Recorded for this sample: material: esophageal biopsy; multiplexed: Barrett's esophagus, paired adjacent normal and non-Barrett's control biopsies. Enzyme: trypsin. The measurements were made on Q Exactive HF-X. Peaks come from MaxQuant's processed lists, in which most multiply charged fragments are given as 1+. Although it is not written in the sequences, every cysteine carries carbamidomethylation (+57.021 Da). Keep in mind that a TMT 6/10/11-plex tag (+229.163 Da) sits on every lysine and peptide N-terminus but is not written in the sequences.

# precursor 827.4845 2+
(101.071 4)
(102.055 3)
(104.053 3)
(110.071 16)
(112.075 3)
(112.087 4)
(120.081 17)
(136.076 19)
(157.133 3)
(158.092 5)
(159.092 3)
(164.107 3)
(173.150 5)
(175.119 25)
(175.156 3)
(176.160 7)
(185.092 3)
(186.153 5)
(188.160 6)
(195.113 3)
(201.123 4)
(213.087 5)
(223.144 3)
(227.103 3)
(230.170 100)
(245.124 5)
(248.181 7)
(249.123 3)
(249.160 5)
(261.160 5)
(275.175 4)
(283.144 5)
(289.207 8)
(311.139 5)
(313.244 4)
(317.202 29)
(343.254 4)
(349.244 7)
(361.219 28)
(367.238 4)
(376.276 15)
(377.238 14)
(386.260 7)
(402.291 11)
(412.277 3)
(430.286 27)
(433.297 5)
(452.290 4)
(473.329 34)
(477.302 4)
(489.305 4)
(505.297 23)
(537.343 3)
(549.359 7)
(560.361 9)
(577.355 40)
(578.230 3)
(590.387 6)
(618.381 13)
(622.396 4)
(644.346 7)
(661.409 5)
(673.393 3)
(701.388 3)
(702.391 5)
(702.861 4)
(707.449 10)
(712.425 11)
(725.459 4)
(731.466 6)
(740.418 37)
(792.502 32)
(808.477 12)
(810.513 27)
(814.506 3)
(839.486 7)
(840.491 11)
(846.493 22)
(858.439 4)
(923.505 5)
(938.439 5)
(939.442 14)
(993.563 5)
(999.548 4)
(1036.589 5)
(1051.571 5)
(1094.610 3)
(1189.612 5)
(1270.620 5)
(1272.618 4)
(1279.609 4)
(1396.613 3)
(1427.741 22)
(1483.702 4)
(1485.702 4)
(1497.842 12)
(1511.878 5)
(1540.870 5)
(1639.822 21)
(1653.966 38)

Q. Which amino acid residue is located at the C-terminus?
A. Residue: lysine (K).

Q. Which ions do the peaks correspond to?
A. y1 +K at 376.276, y2 +P at 473.329, y3 +S at 560.361, y4 +T at 661.409, y5 +F at 808.477, y6 +D at 923.505, y7 +L at 1036.589, b1 +F at 377.238, b2 +Q at 505.297, b3 +I at 618.381, b4 +L at 731.466, b5 +D at 846.493, b6 +F at 993.563, b7 +T at 1094.610, a1 at 349.244, a2 at 477.302, a3 at 590.387, parent at 1653.966, imm(Q) at 101.071, imm(F) at 120.081, intact tag at 230.170

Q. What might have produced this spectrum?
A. FQILDFTSPK
How sure: near certain
Alternative assignments: none

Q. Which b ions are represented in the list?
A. b1, b2, b3, b4, b5, b6 and b7.